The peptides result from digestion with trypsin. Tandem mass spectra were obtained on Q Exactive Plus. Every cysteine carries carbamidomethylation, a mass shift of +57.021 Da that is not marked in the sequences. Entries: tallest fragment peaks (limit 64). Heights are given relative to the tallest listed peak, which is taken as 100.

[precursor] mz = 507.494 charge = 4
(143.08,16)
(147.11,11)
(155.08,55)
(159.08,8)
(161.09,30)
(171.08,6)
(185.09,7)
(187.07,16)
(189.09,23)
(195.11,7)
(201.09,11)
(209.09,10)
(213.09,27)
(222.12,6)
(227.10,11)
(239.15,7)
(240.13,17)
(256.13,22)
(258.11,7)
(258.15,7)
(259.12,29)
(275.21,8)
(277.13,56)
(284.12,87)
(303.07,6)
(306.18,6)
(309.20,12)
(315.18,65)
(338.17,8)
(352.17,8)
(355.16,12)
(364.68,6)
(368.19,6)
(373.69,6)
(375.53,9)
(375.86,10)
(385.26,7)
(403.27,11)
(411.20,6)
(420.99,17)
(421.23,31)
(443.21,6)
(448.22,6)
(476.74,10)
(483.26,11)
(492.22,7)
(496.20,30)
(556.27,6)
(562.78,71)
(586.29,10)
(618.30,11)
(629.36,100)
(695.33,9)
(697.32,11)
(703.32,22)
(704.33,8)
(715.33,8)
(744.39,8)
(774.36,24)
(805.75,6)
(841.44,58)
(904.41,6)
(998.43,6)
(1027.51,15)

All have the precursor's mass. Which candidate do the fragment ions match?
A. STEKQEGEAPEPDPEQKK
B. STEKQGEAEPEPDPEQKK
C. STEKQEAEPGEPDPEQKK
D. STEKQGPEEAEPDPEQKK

Result: C, STEKQEAEPGEPDPEQKK. Match counts for b and y ions: 11 for A, 9 for B, 15 for C and 10 for D.

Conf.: 0.99
Interpreted peaks: y1 at 147.11, internal PG at 155.08, internal GE-CO at 159.08, a2 at 161.09, b2-H2O at 171.08, internal PD-CO at 185.09, internal GE at 187.07, b2 at 189.09, internal EA at 201.09, internal EP-H2O at 209.09, internal PD at 213.09, internal EP at 227.10, internal QE at 258.11, y4-NH3++ at 258.15, y2 at 275.21, internal EPG at 284.12, y5-H2O++ at 306.18, y5++ at 315.18, b6++ at 352.17, internal PEQ at 355.16, y10+++ at 375.53, y10+++ isotope at 375.86, y3-H2O at 385.26, y3 at 403.27, y7++ at 421.23, y8-H2O++ at 476.74, internal PEQK at 483.26, b9-NH3++ at 492.22, internal PGEPD at 496.20, b5-H2O at 556.27, y10++ at 562.78, y11-H2O++ at 618.30, y5 at 629.36, b6 at 703.32, y6 at 744.39, b7 at 774.36, y7 at 841.44, y9 at 1027.51